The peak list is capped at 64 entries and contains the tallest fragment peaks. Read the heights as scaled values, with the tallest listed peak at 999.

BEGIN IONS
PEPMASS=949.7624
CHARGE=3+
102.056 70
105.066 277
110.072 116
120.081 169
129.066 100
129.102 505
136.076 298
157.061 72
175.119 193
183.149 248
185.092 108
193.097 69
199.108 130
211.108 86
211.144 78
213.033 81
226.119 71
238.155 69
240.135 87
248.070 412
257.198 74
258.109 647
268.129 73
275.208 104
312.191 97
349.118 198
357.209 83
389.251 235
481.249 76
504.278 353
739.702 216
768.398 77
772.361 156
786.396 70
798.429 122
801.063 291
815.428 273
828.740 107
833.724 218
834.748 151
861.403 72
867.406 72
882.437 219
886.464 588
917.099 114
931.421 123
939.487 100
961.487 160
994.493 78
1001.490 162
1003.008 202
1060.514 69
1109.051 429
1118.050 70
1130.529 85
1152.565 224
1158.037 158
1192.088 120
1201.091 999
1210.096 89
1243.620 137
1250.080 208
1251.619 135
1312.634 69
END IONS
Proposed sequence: SC(+57.02)TPSPDQISHRAS(+79.97)LEDAPVDDLTR
Estimated confidence: 0.70
Also possible: SC(+57.02)TPSPDQIS(+79.97)HRASLEDAPVDDLTR (prob. 0.25)
Source protein: Zinc finger CCCH-type antiviral protein 1 (ZC3HAV1, Q7Z2W4); Protein positions: 271-295; Species: Homo sapiens; Precursor neutral mass: 2846.265 Da
Ion assignments, assuming the first: imm E (102.056); imm H (110.072); y1+ (175.119); internal PS (185.092); internal TP (199.108); b2+ (248.070); b3+ (349.118); y3+ (389.251); y4+ (504.278); y7+ (815.428); y22+++ (833.724); y23+++ (867.406); y16-H3PO4++ (882.437); y8+ (886.464); p-H3PO4+++ (917.099); y16++ (931.421); y9+ (1001.490); y18-H3PO4++ (1003.008); y19-H3PO4++ (1060.514); y20-H3PO4++ (1109.051); y10+ (1130.529); y21-H3PO4++ (1152.565); y20++ (1158.037); y22-H3PO4++ (1201.091); y11+ (1243.620); y22++ (1250.080); y23-H3PO4++ (1251.619); y12-H3PO4+ (1312.634)

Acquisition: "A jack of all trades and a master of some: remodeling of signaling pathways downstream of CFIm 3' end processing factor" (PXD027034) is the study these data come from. Organism: Homo sapiens. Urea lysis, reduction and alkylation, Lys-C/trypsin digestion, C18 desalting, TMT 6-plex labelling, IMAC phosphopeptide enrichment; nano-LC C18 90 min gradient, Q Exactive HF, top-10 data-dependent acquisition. Recorded for this sample: material: cultured cells (cell line). Analysis was carried out on Q Exactive HF.